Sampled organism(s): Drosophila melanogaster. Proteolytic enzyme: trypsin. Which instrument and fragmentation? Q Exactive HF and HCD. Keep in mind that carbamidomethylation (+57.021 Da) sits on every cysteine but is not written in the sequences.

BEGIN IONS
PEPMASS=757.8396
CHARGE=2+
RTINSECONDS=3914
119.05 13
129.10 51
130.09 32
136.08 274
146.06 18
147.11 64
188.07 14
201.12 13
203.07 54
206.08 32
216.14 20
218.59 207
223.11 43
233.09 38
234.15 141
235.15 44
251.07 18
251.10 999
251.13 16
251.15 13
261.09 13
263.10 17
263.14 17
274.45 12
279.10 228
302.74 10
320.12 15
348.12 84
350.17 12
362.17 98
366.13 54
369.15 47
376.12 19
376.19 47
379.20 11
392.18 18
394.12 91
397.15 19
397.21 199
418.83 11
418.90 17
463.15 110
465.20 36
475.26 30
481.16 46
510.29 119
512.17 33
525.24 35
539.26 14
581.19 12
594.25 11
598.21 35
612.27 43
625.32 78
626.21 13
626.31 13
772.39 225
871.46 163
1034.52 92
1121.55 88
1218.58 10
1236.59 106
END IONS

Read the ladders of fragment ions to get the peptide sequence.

The neutral mass calculated from the precursor m/z 757.8396 and charge 2+ is 1513.665 Da.

y ladder as read from the C-terminus, with water plus a proton (19.018) as the base:
y1 147.11: +128.09 = K
y2 234.15: +87.04 = S
y3 397.21: +163.06 = Y
y4 510.29: +113.08 = L/I
y5 625.32: +115.03 = D
y6 772.39: +147.07 = F
y7 871.46: +99.07 = V
y8 1034.52: +163.06 = Y
y9 1121.55: +87.03 = S
y10 1236.59: +115.04 = D
The whole peptide (MH+) lies 278.08 above the last y ion, matching a mass that would fit D + Y, or M + M(+15.99)

Here is the b series, read from the N-terminus and starting from a proton (1.007):
b2 279.10: +278.09 = a mass that would fit D + Y, or F + M, or M + M(+15.99)
b3 394.12: +115.02 = D
b4 481.16: +87.04 = S

Sequence with mass gaps: [278.09]DSYVFDLYSK. Each L may be isoleucine.

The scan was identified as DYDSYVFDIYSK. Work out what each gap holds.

278.09 Da is DY, whose residues add up to 278.090.
The peptide's calculated mass is 1513.661 Da.

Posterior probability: 0.99
Assigned peaks:
* 129.10 = y1-H2O
* 130.09 = y1-NH3
* 136.08 = imm. Y
* 147.11 = y1
* 203.07 = int. DS
* 216.14 = y2-H2O
* 234.15 = y2
* 235.15 = int. YV-CO
* 251.10 = a2
* 261.09 = b2-H2O
* 263.10 = int. FD
* 263.14 = int. YV
* 279.10 = b2
* 350.17 = int. SYV
* 362.17 = int. VFD
* 366.13 = a3
* 376.12 = b3-H2O
* 376.19 = int. FDI
* 379.20 = y3-H2O
* 392.18 = int. DIY
* 394.12 = b3
* 397.21 = y3
* 463.15 = b4-H2O
* 465.20 = int. DSYV
* 475.26 = int. VFDI
* 481.16 = b4
* 510.29 = y4
* 625.32 = y5
* 626.21 = b5-H2O
* 772.39 = y6
* 871.46 = y7
* 1034.52 = y8
* 1121.55 = y9
* 1218.58 = y10-H2O
* 1236.59 = y10